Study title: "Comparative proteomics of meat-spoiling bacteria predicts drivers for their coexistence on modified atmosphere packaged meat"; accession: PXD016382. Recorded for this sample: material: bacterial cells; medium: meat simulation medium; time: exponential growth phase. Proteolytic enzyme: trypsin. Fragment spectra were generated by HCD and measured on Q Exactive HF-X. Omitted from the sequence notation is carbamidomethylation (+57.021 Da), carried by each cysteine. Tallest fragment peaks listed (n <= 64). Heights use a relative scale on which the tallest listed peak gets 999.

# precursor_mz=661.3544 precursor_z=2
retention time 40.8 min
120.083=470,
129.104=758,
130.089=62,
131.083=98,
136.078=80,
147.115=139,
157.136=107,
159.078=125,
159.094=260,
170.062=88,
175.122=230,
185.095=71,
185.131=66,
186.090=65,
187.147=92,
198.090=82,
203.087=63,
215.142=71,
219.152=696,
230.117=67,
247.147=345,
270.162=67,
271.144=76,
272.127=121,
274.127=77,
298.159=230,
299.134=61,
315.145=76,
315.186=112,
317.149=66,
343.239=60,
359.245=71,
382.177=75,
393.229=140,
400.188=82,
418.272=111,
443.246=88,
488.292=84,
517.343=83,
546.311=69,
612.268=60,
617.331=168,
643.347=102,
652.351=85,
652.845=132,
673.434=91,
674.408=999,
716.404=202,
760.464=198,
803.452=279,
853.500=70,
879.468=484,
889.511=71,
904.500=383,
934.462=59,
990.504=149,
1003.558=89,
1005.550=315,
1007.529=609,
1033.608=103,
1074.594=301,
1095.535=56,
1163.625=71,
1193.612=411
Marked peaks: 175.12 y1 +R; 359.25 y3 +IA; 488.29 y4 +E; 617.33 y5 +E; 716.40 y6 +V; 879.47 y7 +Y; 1007.53 y8 +Q; 1193.61 y9 +W; 315.19 b2 +KW; 443.25 b3 +Q; 990.50 y8-NH3; 298.16 b2-NH3; 652.35 precursor-H2O 2+; 652.85 precursor-NH3 2+; 136.08 Y immonium; 159.09 W immonium
Interpretation: KWQYVEEIAR, 90%
Share of listed intensity explained: 30%; Cleavages seen: 8 of 9; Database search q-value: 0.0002; Protein match: Histidine--tRNA ligase (hisS, A0AAW8RCM8); Residues: 19-28; Residues whose order the peaks leave open: I8-A9
Apparently also in the isolation window: FVANESGVVTAVK [z=2] - 147.12 y1; 247.15 b2; 418.27 y4; 517.34 y5; 673.43 y7; 760.46 y8; 889.51 y9; 1003.56 y10; 1074.59 y11